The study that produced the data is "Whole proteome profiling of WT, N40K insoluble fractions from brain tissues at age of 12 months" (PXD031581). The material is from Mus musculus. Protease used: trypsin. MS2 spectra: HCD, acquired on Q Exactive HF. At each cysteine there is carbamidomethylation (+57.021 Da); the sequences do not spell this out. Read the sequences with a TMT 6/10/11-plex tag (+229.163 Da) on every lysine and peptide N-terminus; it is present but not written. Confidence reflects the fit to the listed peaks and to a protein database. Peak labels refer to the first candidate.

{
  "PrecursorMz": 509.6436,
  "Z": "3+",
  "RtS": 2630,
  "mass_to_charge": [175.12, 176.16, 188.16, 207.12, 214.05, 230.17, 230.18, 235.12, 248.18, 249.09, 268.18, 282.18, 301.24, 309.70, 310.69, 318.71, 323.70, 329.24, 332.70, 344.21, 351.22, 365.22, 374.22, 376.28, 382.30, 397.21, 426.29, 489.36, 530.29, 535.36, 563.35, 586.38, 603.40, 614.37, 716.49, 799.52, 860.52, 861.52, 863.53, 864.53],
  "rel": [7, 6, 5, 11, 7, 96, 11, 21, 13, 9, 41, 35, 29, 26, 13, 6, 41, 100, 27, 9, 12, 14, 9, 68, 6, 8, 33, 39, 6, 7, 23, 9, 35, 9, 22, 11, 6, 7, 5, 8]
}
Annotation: 376.28: y_1 +K; 489.36: y_2 +L; 603.40: y_3 +N; 716.49: y_4 +L; 863.53: y_5 +M(ox); 329.24: b_1 +V; 426.29: b_2 +P; 563.35: b_3 +H; 282.18: b_3^2; 332.70: b_4^2 +T; 586.38: y_3-NH3; 799.52: y_5-CH4SO; 323.70: b_4-H2O^2; 397.21: b_5-H2O^2; 860.52: b_6-CH4SO; 301.24: a_1; 535.36: a_3; 207.12: PH-CO internal; 235.12: PH internal; 249.09: TM(ox) internal; 230.17: tag ion
Top candidate: VPHTM(ox)LNLK
Conf.: 0.99
Lower-ranked matches: nothing close
Mods: oxidation on M5
Calculated monoisotopic mass: 1525.9056 Da
Mass error: +2.2 ppm
Order not shown by the fragments: none